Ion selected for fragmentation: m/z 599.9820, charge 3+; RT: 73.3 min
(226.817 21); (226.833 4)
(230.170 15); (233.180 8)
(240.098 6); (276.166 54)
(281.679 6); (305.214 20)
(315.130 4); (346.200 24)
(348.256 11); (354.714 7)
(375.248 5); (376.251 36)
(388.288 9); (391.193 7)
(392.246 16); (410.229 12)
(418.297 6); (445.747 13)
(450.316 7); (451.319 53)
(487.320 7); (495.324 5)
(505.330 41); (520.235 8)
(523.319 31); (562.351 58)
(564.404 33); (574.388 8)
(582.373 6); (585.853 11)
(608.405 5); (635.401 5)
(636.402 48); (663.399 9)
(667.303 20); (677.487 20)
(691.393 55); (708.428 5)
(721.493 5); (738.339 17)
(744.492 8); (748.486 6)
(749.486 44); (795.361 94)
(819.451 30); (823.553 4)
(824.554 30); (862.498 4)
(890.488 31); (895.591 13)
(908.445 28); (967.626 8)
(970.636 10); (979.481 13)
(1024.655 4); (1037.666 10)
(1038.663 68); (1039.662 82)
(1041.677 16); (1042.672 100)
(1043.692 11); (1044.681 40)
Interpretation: [TMTpro]-SLGEQALGAFEDTR
Match confidence: 0.99
Formula: C71[13C]7H125N19[15N]2O27 | Mass error: +0.7 ppm | Cleavages seen: 12 of 13
Labelled peaks:
276.17 → y(2)
305.21 → tag ion
315.13 → internal-GEQ
391.19 → y(3)
392.25 → b(1)
487.32 → b(2)-18
505.33 → b(2)
520.24 → y(4)
562.35 → b(3)
663.40 → a(4)
667.30 → y(5)
691.39 → b(4)
738.34 → y(6)
795.36 → y(7)
819.45 → b(5)
862.50 → a(6)
890.49 → b(6)
908.45 → y(8)
979.48 → y(9)

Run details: Enzyme: trypsin. Instrument | Orbitrap Fusion Lumos.